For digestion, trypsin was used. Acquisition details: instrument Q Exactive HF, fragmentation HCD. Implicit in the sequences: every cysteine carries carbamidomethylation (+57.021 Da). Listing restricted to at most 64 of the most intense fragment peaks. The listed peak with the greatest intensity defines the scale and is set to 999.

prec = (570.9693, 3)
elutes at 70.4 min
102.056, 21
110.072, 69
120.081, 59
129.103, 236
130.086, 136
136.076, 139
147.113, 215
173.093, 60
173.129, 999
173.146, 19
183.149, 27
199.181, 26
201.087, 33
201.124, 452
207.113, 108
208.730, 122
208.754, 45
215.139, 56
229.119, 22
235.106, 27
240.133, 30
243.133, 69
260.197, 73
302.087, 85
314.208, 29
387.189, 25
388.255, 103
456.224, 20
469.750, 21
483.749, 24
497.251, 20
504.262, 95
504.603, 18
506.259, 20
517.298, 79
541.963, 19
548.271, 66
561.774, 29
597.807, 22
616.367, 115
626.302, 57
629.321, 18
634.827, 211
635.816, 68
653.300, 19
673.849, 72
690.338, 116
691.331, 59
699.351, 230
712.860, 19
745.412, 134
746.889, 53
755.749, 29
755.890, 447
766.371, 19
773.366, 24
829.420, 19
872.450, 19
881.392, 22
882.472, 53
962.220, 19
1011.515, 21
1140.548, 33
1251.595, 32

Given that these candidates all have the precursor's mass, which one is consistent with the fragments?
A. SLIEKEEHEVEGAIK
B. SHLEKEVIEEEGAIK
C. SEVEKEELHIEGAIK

Which one? A, SLIEKEEHEVEGAIK. Number of matched b and y ions: 19 for A, 5 for B and 5 for C.

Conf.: 0.99
Ions assigned:
  102.056 E immonium
  110.072 H immonium
  129.103 y1-H2O
  130.086 y1-NH3
  147.113 y1
  173.129 a2
  201.124 b2
  215.139 int. IE-CO
  229.119 int. EV
  243.133 int. IE
  260.197 y2
  314.208 b3
  387.189 int. EKE
  388.255 y4
  483.749 b8 2+
  497.251 y9-H2O 2+
  504.262 y13 3+
  506.259 y9 2+
  517.298 y5
  548.271 b9 2+
  561.774 y10-H2O 2+
  597.807 b10 2+
  616.367 y6
  634.827 y11 2+
  690.338 y12-H2O 2+
  699.351 y12 2+
  745.412 y7
  746.889 y13-H2O 2+
  755.890 y13 2+
  829.420 b7
  882.472 y8
  1011.515 y9
  1140.548 y10